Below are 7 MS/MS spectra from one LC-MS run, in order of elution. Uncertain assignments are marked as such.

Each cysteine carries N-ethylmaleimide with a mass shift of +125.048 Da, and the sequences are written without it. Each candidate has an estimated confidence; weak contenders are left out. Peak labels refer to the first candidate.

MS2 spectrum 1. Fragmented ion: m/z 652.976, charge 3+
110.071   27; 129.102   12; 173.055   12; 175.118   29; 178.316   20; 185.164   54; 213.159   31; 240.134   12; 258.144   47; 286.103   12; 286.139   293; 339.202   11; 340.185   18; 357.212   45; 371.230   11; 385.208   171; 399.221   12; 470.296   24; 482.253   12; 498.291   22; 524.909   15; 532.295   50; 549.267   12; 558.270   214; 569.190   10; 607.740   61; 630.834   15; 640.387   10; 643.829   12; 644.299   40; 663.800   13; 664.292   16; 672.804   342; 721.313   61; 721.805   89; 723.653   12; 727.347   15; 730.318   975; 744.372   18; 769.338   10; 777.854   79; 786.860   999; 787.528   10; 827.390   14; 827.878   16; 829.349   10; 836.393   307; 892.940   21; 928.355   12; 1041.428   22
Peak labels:
y(1) +R: 175.12
y(4) +SNR: 532.30
y(6) +PD: 744.37
y(9) 2+ +SHF: 558.27
y(11) 2+ +GN(+0.98): 644.30
y(12) 2+ +G: 672.80
y(13) 2+ +D: 730.32
y(14) 2+ +I: 786.86
y(15) 2+ +V: 836.39
y(16) 2+ +I: 892.94
b(2) +GD: 173.06
b(3) +I: 286.14
b(4) +V: 385.21
b(5) +I: 498.29
y(6)-NH3: 727.35
y(9)-H2O 2+: 549.27
y(12)-H2O 2+: 663.80
y(12)-NH3 2+: 664.29
y(13)-H2O 2+: 721.31
y(13)-NH3 2+: 721.81
y(14)-H2O 2+: 777.85
y(15)-H2O 2+: 827.39
y(15)-NH3 2+: 827.88
a(3): 258.14
a(4): 357.21
a(5): 470.30
internal-IV-CO: 185.16
internal-IV: 213.16
imm. H: 110.07
Best hit: GDIVIDGGN(+0.98)SHFPDSNRR
Probability: 0.98
Modifications: deamidation on N9 | Calculated mass: 1955.9086 Da

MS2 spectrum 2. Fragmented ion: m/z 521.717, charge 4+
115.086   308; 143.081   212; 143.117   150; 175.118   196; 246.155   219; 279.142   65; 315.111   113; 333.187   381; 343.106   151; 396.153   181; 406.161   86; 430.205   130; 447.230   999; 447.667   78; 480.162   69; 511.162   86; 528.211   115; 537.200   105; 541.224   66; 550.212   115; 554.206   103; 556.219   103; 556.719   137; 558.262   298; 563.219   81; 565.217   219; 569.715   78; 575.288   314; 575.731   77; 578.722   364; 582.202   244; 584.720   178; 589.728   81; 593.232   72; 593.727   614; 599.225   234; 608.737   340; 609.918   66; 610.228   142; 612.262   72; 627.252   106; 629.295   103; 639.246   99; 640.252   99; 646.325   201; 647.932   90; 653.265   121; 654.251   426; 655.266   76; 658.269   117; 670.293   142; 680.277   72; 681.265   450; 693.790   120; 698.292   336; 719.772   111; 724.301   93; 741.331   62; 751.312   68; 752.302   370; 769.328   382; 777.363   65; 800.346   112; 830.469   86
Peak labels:
y(1) +R: 175.12
y(2) +A: 246.16
y(3) +S: 333.19
y(4) +N: 447.23
y(5) +Q: 575.29
y(6) +A: 646.33
y(7) +M: 777.36
y(8) 2+ +E(+52.91): 480.16
y(10) 2+ +GL: 565.22
y(11) 2+ +S: 608.74
y(12) 2+ +V: 658.27
y(13) 2+ +A: 693.79
y(16) 2+ +GGV: 800.35
b(2) +AA: 143.08
b(6): 599.23
b(7) +V: 698.29
b(8) +A: 769.33
y(4)-NH3: 430.21
y(5)-NH3: 558.26
y(5)-H2O 2+: 279.14
y(6)-NH3: 629.30
y(10)-H2O 2+: 556.22
b(6)-NH3: 582.20
b(7)-H2O: 680.28
b(7)-NH3: 681.27
b(8)-H2O: 751.31
b(8)-NH3: 752.30
a(2): 115.09
a(7): 670.29
a(8): 741.33
internal-NC-CO: 315.11
internal-NC: 343.11
y(10)-H2O 2+ isotope: 556.72
Best hit: AANCGGVAVSGLEMAQNSAR with an iron(III) ion in place of three protons (+52.911 Da); the site is not settled
Probability: 0.90

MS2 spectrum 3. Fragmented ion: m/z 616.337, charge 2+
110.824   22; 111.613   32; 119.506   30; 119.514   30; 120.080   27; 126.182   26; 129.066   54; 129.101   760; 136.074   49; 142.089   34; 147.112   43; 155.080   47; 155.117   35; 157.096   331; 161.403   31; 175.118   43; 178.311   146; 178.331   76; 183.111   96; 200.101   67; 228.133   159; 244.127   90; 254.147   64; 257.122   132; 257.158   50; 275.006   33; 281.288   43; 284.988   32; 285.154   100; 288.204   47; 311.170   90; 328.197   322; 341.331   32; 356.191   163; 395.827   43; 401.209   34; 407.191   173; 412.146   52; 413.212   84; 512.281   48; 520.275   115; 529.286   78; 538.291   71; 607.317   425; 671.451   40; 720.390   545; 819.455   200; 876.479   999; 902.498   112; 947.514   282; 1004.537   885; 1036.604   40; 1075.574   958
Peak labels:
y(1) +K: 147.11
y(2) +D(-18.01): 244.13
y(3) +Y: 407.19
y(4) +L: 520.28
y(6) +LS: 720.39
y(7) +V: 819.46
y(8) +G: 876.48
y(9) +A: 947.51
y(10) +G: 1004.54
y(11) +A: 1075.57
y(11) 2+: 538.29
b(2) +GV: 157.10
b(3) +A: 228.13
b(4) +G: 285.15
b(5) +A: 356.19
b(6) +G: 413.21
b(7) +V: 512.28
y(11)-H2O 2+: 529.29
a(2): 129.10
a(4): 257.16
a(5): 328.20
internal-AG: 129.07
internal-AGA: 200.10
internal-AGAG: 257.12
imm. Y: 136.07
Best hit: GVAGAGVLSLYD(-18.01)K
Probability: 0.90
Modifications: dehydration on D12 | Calculated mass: 1230.6608 Da

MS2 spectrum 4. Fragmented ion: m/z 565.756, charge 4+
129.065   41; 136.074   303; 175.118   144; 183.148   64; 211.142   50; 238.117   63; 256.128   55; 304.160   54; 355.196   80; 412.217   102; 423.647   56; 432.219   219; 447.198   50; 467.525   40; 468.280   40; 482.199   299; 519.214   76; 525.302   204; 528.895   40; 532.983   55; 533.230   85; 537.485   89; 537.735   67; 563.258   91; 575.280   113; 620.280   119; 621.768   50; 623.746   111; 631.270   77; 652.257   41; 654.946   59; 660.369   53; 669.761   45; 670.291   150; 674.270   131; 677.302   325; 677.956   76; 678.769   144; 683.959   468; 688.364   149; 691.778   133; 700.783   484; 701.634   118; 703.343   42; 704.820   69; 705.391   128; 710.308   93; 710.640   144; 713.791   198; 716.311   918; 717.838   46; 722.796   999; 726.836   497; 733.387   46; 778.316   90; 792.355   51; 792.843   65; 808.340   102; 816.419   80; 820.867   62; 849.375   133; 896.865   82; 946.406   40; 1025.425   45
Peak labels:
y(1) +R: 175.12
y(2) +E: 304.16
y(3) +Q: 432.22
y(4) +M: 563.26
y(5) +G: 620.28
y(6) +G: 677.30
y(7) +M: 808.34
y(11) 2+: 623.75
y(12) 2+ +T: 674.27
y(13) 2+ +P: 722.80
y(16) 2+ +GYQ: 896.87
y(17) 2+ +V: 946.41
y(19) 2+ +SA: 1025.43
y(20) 4+ +P: 537.49
b(2) +IP: 211.14
b(5) +SAV: 468.28
b(6) +G: 525.30
b(7) +Y: 688.36
b(8) +Q: 816.42
y(13)-H2O 2+: 713.79
y(14)-NH3 2+: 778.32
a(2): 183.15
a(7): 660.37
internal-PSA-H2O: 238.12
internal-PSA: 256.13
internal-PSAV: 355.20
internal-PSAVG: 412.22
internal-PSAVGY: 575.28
imm. Y: 136.07
y(20) 4+ isotope: 537.74
Best hit: IPSAVGYQPTLATDMGGMQER, carrying a calcium ion in place of two protons (+37.947 Da) at an undetermined site
Probability: 0.90

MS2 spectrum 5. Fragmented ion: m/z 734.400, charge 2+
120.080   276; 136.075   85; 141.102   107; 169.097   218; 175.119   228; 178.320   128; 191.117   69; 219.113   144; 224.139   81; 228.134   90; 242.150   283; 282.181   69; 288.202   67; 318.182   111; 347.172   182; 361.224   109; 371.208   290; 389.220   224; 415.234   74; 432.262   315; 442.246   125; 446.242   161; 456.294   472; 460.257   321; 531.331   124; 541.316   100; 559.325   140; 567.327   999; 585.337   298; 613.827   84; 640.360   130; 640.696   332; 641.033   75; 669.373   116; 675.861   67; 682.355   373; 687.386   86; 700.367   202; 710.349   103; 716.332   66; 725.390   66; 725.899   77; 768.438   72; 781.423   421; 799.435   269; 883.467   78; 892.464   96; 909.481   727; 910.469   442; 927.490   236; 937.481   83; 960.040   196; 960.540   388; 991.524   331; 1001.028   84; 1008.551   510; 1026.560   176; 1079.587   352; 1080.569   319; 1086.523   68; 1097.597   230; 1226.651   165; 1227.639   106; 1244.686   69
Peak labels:
y(1) +R: 175.12
y(2) +I: 288.20
y(4) +PA: 456.29
y(5) +E: 585.34
y(6) +D(-18.01): 682.36
y(7) +V: 781.42
y(8) +Q: 909.48
y(9) +V: 1008.55
y(10) +A: 1079.59
y(11) +F: 1226.65
y(11) 2+: 613.83
b(3) +AGI: 242.15
b(4) +F: 389.22
b(5) +A: 460.26
b(6) +V: 559.33
b(7) +Q: 687.39
b(9) +VD(-18.01): 883.47
y(5)-H2O: 567.33
y(8)-NH3: 892.46
y(8)-H2O 2+: 446.24
y(9)-NH3: 991.52
b(3)-H2O: 224.14
b(4)-H2O: 371.21
b(5)-H2O: 442.25
b(6)-H2O: 541.32
b(7)-H2O: 669.37
b(8)-H2O: 768.44
a(4): 361.22
a(5): 432.26
a(6): 531.33
p-H2O 2+: 725.39
p-NH3 2+: 725.90
internal-PA-CO: 141.10
internal-PA: 169.10
internal-FA-CO: 191.12
internal-FA: 219.11
internal-VQ: 228.13
internal-PAI: 282.18
internal-GIF: 318.18
imm. F: 120.08
Best hit: AGIFAVQVD(-18.01)EPAIR
Probability: 0.55
Close rivals: AGIFAVQVDE(-18.01)PAIR (confidence 0.30)
The peaks do not settle the modification site.

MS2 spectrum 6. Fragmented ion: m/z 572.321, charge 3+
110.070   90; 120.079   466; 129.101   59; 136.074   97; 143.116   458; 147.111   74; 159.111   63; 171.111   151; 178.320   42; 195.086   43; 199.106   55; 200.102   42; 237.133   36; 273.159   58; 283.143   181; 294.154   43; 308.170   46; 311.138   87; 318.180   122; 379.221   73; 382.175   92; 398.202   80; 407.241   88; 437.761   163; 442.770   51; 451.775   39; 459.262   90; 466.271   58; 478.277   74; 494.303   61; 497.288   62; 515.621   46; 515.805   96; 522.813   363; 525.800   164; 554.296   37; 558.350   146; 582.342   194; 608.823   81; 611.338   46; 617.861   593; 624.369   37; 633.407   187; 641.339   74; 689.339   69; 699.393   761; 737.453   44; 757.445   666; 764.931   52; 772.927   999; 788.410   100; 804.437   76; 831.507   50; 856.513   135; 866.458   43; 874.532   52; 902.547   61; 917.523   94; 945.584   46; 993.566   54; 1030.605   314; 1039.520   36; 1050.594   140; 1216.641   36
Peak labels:
y(1) +K: 147.11
y(7): 757.45
y(7) 2+: 379.22
y(8) +V: 856.51
y(9) +H: 993.57
y(9) 2+: 497.29
y(10) +G: 1050.59
y(10) 2+: 525.80
y(11) 2+ +I: 582.34
y(12) 2+ +A: 617.86
y(13) 2+ +Y: 699.39
y(14) 2+ +F: 772.93
y(14) 3+: 515.62
b(2) +GL: 171.11
b(3) +F: 318.18
y(1)-H2O: 129.10
a(2): 143.12
internal-GH: 195.09
internal-HV: 237.13
internal-FY-CO: 283.14
internal-GHV: 294.15
internal-IGH: 308.17
internal-FY: 311.14
internal-FYA: 382.18
internal-IGHV: 407.24
internal-PATELV: 611.34
imm. H: 110.07
imm. F: 120.08
imm. Y: 136.07
Best hit: GLFYAIGHVPATELVK
Probability: 0.99
Modifications: none | Calculated mass: 1713.9454 Da | Specificity: one end was not made by the enzyme

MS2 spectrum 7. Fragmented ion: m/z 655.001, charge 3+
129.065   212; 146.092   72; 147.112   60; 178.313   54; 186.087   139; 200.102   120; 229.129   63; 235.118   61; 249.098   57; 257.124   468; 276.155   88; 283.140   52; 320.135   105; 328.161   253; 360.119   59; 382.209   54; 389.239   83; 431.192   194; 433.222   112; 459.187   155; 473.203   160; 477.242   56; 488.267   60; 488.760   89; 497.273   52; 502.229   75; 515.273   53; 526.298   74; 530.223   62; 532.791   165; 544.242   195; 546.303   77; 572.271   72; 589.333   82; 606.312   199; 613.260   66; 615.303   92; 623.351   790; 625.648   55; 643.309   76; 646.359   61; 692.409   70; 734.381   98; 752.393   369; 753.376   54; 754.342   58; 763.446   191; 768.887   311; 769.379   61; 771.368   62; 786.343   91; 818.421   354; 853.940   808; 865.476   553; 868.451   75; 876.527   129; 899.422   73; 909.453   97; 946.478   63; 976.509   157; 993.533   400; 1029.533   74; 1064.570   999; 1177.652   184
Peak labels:
y(1) +K: 147.11
y(2) +E: 276.16
y(3) +L: 389.24
y(4) +H: 526.30
y(5) +P: 623.35
y(6) +E: 752.39
y(7) +L: 865.48
y(8) +Q: 993.53
y(8) 2+: 497.27
y(9) +A: 1064.57
y(9) 2+: 532.79
y(10) +I: 1177.65
y(10) 2+: 589.33
y(13) 2+ +D(-18.01)DF: 768.89
y(14) 2+ +V: 818.42
y(15) 2+ +A: 853.94
y(17) 2+ +GQ: 946.48
b(2) +AG: 129.07
b(3) +Q: 257.12
b(4) +A: 328.16
b(8): 786.34
b(9) +I: 899.42
y(6)-H2O: 734.38
y(8)-NH3: 976.51
y(8)-H2O 2+: 488.27
y(8)-NH3 2+: 488.76
y(16)-NH3 2+: 909.45
a(3): 229.13
internal-GQ: 186.09
internal-QA: 200.10
internal-PH: 235.12
internal-D(-18.01)DF: 360.12
internal-VD(-18.01)DF: 459.19
internal-D(-18.01)DFI: 473.20
internal-LEPH: 477.24
Best hit: AGQAVD(-18.01)DFIAQLEPHLEK
Probability: 0.45
Close rivals: AGQAVDD(-18.01)FIAQLEPHLEK (confidence 0.45)
The peaks do not settle the modification site.

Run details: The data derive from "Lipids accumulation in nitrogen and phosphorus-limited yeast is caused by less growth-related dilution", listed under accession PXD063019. The study's record names Yarrowia lipolytica and Rhodotorula toruloides. Conditions of this sample: strain: IFO0880; material: cells; method: label-free data-dependent acquisition, Orbitrap Fusion Lumos. Digestion enzyme: trypsin. Fragmentation: HCD.